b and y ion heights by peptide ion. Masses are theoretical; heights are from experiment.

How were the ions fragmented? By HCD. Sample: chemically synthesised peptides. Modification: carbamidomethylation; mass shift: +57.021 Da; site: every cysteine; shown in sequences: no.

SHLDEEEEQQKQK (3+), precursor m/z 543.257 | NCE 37
{147.11, 0.134} [y1]
{225.10, 1.000} [b2]
{266.17, 0.007} [y4++]
{275.17, 0.112} [y2]
{291.63, 0.006} [b5++]
{330.20, 0.009} [y5++]
{338.18, 0.254} [b3]
{356.15, 0.008} [b6++]
{394.72, 0.026} [y6++]
{403.27, 0.145} [y3]
{453.21, 0.221} [b4]
{459.24, 0.023} [y7++]
{523.76, 0.028} [y8++]
{531.32, 0.105} [y4]
{582.25, 0.273} [b5]
{588.28, 0.049} [y9++]
{645.79, 0.100} [y10++]
{659.38, 0.092} [y5]
{702.34, 0.101} [y11++]
{711.29, 0.281} [b6]
{788.43, 0.122} [y6]
{840.34, 0.168} [b7]
{917.47, 0.086} [y7]
{969.38, 0.061} [b8]
{1046.51, 0.045} [y8]
{1097.44, 0.021} [b9]
{1175.55, 0.021} [y9]
{1225.50, 0.013} [b10]
{1290.58, 0.025} [y10]

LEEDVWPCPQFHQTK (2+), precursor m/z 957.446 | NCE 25
{243.13, 0.064} [b2]
{248.16, 0.016} [y2]
{372.18, 0.014} [b3]
{376.22, 0.017} [y3]
{487.20, 0.119} [b4]
{513.28, 0.046} [y4]
{523.25, 0.011} [y8++]
{571.77, 0.049} [y9++]
{586.27, 0.208} [b5]
{664.81, 0.155} [y10++]
{714.35, 0.056} [y11++]
{771.86, 0.034} [y12++]
{772.35, 0.290} [b6]
{836.38, 0.083} [y13++]
{869.40, 0.016} [b7]
{885.46, 0.139} [y7]
{1029.43, 0.017} [b8]
{1045.49, 0.048} [y8]
{1142.54, 1.000} [y9]
{1328.62, 0.215} [y10]

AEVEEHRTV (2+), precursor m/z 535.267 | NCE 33
{110.07, 0.030} [H immonium]
{201.09, 0.916} [b2]
{219.13, 0.044} [y2]
{300.16, 0.131} [b3]
{321.17, 0.042} [y5++]
{375.24, 0.141} [y3]
{385.69, 0.172} [y6++]
{426.20, 0.048} [b7++]
{429.20, 0.071} [b4]
{435.23, 0.442} [y7++]
{476.73, 0.048} [b8++]
{499.75, 0.091} [y8++]
{512.29, 0.530} [y4]
{641.34, 0.595} [y5]
{695.30, 0.037} [b6]
{770.38, 1.000} [y6]
{869.45, 0.747} [y7]

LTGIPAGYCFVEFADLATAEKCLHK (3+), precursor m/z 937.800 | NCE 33
{147.11, 0.075} [y1]
{215.14, 0.507} [b2]
{272.16, 0.589} [b3]
{284.17, 0.181} [y2]
{385.24, 0.136} [b4]
{493.76, 0.067} [y8++]
{529.28, 0.048} [y9++]
{557.29, 0.175} [y4]
{585.82, 0.038} [y10++]
{643.33, 0.029} [y11++]
{685.38, 0.178} [y5]
{752.38, 0.059} [y13++]
{814.42, 0.133} [y6]
{816.91, 0.050} [y14++]
{866.44, 0.091} [y15++]
{885.46, 0.161} [y7]
{939.97, 0.080} [y16++]
{986.51, 0.298} [y8]
{1019.99, 0.142} [y17++]
{1057.55, 0.262} [y9]
{1101.52, 0.064} [y18++]
{1130.03, 0.158} [y19++]
{1165.55, 0.122} [y20++]
{1170.63, 0.176} [y10]
{1214.08, 1.000} [y21++]
{1285.66, 0.216} [y11]
{1356.69, 0.203} [y12]
{1503.76, 0.214} [y13]
{1632.81, 0.218} [y14]
{1731.87, 0.094} [y15]

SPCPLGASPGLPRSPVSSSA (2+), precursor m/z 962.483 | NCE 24
{177.09, 0.024} [y2]
{185.09, 0.088} [b2]
{264.12, 0.010} [y3]
{345.12, 0.339} [b3]
{351.15, 0.031} [y4]
{442.18, 0.054} [b4]
{547.27, 0.117} [y6]
{555.26, 0.416} [b5]
{577.81, 0.009} [y12++]
{612.28, 0.185} [b6]
{621.33, 0.010} [y13++]
{634.30, 0.048} [y7]
{683.32, 0.481} [b7]
{737.88, 0.009} [b15++]
{741.90, 0.020} [y16++]
{770.35, 0.530} [b8]
{787.41, 0.266} [b16++]
{790.43, 0.893} [y17++]
{830.93, 0.108} [b17++]
{867.40, 0.022} [b9]
{870.44, 0.975} [y18++]
{874.44, 0.140} [b18++]
{887.46, 0.943} [y9]
{917.96, 0.193} [b19++]
{918.97, 0.264} [y19++]
{924.42, 0.019} [b10]
{1000.54, 0.039} [y10]
{1037.51, 0.464} [b11]
{1057.56, 0.061} [y11]
{1134.56, 0.009} [b12]
{1154.62, 1.000} [y12]
{1241.65, 0.635} [y13]
{1290.66, 0.034} [b13]
{1312.69, 0.199} [y14]
{1369.71, 0.421} [y15]
{1377.69, 0.062} [b14]
{1482.79, 0.051} [y16]
{1573.82, 0.026} [b16]
{1579.84, 0.420} [y17]
{1739.87, 0.081} [y18]

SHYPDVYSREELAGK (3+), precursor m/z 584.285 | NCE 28
{147.11, 0.051} [y1]
{204.13, 0.098} [y2]
{225.10, 0.655} [b2]
{275.17, 0.052} [y3]
{388.16, 0.373} [b3]
{388.26, 0.026} [y4]
{445.24, 0.003} [y8++]
{485.21, 0.002} [b4]
{517.30, 0.007} [y5]
{526.77, 0.013} [y9++]
{576.31, 0.245} [y10++]
{600.24, 0.037} [b5]
{617.78, 0.005} [b10++]
{633.82, 0.042} [y11++]
{646.34, 0.006} [y6]
{682.35, 1.000} [y12++]
{699.31, 0.011} [b6]
{738.84, 0.041} [b12++]
{763.88, 0.923} [y13++]
{774.36, 0.038} [b13++]
{802.87, 0.033} [b14++]
{832.41, 0.004} [y14++]
{862.37, 0.005} [b7]
{889.47, 0.018} [y8]
{1052.54, 0.026} [y9]
{1151.61, 0.008} [y10]
{1363.69, 0.005} [y12]